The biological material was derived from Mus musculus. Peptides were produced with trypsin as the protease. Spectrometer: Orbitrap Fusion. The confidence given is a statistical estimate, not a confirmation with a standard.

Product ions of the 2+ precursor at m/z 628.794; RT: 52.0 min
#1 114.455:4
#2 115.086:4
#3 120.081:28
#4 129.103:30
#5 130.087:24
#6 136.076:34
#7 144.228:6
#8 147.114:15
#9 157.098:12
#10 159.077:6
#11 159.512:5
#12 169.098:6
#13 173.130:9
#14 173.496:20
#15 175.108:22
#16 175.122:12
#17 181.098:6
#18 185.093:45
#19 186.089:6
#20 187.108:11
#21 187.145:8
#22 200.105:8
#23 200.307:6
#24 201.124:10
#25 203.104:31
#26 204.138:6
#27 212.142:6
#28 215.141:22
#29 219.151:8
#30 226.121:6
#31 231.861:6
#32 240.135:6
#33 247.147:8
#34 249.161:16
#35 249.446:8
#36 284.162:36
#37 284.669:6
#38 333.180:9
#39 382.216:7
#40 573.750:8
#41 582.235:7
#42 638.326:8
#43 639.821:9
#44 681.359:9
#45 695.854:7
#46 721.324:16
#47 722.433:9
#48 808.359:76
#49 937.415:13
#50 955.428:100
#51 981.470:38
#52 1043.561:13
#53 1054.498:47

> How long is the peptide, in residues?
11 residues in total.

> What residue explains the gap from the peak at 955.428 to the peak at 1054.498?
A gap of 99.070 fits valine (V), residue mass 99.068.

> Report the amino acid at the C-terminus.
Lysine [K].

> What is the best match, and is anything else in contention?
TTVFSC(+58.01)NLGEK, near certain

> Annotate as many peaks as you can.
147.114: y1 +K | 333.180: y3 +GE | 721.324: y6 +C(+58.01)NL | 808.359: y7 +S | 955.428: y8 +F | 1054.498: y9 +V | 203.104: b2 +TT | 129.103: y1-H2O | 130.087: y1-NH3 | 937.415: y8-H2O | 185.093: b2-H2O | 284.162: b3-H2O | 175.108: a2 | 173.130: internal TV-CO | 201.124: internal TV | 219.151: internal VF-CO | 247.147: internal VF | 120.081: Imm-F

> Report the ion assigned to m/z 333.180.
The ion observed at m/z 333.180 is y3. It represents the last 3 residues (GEK), charge 1+.

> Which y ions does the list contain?
y1, y3, y6, y7, y8 and y9.

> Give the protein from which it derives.
Fatty acid-binding protein 5 (Fabp5, Q05816), residues 62 to 72.